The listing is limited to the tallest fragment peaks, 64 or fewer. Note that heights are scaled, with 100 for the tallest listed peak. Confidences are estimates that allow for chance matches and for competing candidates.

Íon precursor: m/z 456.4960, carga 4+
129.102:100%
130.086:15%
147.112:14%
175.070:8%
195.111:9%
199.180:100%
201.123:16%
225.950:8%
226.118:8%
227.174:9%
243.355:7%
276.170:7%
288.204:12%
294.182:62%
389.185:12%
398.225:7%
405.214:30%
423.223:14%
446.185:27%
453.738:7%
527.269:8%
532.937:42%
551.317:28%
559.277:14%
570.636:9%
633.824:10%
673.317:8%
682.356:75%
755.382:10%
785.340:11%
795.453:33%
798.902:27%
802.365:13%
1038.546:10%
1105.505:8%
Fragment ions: y1 147.112, y2 294.182, y3 423.223, y4 551.317, y5 682.356, y6 795.453, y6++ 398.225, y8 1038.546, y10++ 633.824, y12++ 755.382, y13++ 798.902, y13+++ 532.937, y14+++ 570.636, b2 227.174, y1-H2O 129.102, y1-NH3 130.086, y2-H2O 276.170, y3-H2O 405.214, y7-H2O++ 453.738, a2 199.180, IS internal 201.123, MKE internal 389.185, SDKD internal 446.185
Ranking:
1. IISDKDLNEIMKEFK, 0.99
PTMs: none
Molecular formula: C81H135N19O26S
Monoisotopic mass: 1821.9546 Da
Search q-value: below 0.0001
Organism: Bacillus subtilis
Measured neutral mass: 1821.955 Da
Order not fixed by the main ion series: D4-K5, D6-L7, N8-E9

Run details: The study's record names Escherichia coli and Bacillus subtilis subsp. subtilis 6051-HGW. Proteolysis was carried out with trypsin. Acquired on Q Exactive Plus with HCD.